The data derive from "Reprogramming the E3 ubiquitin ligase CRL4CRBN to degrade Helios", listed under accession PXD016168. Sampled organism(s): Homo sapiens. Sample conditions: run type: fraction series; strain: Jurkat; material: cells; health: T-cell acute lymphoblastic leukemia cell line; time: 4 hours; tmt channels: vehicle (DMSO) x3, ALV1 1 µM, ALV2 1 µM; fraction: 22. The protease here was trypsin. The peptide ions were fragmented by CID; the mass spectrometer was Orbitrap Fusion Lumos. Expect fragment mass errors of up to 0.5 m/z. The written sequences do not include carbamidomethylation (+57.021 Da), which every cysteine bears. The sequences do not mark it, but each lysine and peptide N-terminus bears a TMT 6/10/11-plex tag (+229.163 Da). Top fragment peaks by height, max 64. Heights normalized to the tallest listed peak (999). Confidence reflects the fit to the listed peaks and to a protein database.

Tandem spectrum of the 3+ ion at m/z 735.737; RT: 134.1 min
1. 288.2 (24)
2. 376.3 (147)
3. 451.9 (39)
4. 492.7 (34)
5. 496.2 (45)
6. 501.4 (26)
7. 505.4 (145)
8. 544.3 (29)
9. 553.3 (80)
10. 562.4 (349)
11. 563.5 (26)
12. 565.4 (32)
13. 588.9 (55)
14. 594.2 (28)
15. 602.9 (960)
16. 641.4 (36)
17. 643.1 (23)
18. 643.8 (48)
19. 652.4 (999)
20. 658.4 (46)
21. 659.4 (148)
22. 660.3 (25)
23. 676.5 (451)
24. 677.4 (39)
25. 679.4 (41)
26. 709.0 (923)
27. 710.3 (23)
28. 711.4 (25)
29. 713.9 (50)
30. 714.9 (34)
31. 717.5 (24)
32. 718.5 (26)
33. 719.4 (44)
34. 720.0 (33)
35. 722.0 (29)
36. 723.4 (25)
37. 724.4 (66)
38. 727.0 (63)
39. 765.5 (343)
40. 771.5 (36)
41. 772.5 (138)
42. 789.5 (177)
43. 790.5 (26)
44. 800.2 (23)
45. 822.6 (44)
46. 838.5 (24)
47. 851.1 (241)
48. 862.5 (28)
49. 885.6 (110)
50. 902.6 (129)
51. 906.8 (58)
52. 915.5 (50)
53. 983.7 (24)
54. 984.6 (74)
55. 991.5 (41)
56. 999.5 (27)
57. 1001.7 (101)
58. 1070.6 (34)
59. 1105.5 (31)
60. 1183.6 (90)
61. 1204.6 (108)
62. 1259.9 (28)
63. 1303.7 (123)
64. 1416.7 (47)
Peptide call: SGTNCLENVVILNGEK 99%
Formula: C88[13C]8H163N23[15N]2O31S; Protein's organism: Homo sapiens; Measured neutral mass: 2204.189 Da; Residues whose order the peaks leave open: S1-L6
Matched peaks: 652.4 [b10^2] | 602.9 [b9^2] | 709.0 [b11^2] | 676.5 [y4] | 562.4 [y3] | 765.5 [b12^2] | 851.1 [b14^2] | 789.5 [y5] | 659.4 [y4-17] | 376.3 [y1] | 505.4 [y2] | 772.5 [y5-17] | 902.6 [y6] | 1303.7 [b10] | 885.6 [y6-17] | 1204.6 [b9] | 1001.7 [y7] | 553.3 [b8^2] | 984.6 [y7-17] | 915.5 [b15^2] | 1416.7 [b11] | 658.4 [y4-18] | 822.6 [b13^2] | 991.5 [b7] | 677.4 [y4 M+1] | 451.9 [y6^2] | 771.5 [y5-18] | 1105.5 [b8] | 862.5 [b6] | 501.4 [y7^2] | 790.5 [y5 M+1] | 563.5 [y3 M+1] | 660.3 [y4-17 M+1] | 983.7 [y7-18]